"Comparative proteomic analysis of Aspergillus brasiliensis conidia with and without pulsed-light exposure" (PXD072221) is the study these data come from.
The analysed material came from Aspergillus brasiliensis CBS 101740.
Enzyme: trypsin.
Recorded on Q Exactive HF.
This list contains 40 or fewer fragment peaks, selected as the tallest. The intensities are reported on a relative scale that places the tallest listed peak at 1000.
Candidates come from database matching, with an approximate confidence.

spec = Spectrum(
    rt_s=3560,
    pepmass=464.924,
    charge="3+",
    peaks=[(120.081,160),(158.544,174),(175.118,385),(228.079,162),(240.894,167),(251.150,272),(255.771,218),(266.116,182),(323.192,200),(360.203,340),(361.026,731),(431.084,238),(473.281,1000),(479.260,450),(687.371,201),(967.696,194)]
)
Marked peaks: 175.118 (y1+ +R); 360.203 (y3+ +NA); 473.281 (y4+ +I); 687.371 (y6+ +DV); 251.150 (b2+ +HL); 479.260 (b4+ +ID)
Call: HLIDINDVINAR (near certain)
Modifications: none
Intensity explained: 52%
From protein: mRNA 3'-end-processing protein RNA14 (ASPBRDRAFT_38540, A0A1L9UWZ3)
Protein's organism: Aspergillus brasiliensis
Measured neutral mass: 1391.750 Da
Stretches of unproven order: H1-L2, I3-D4, I5-N6, D7-V8, N10-A11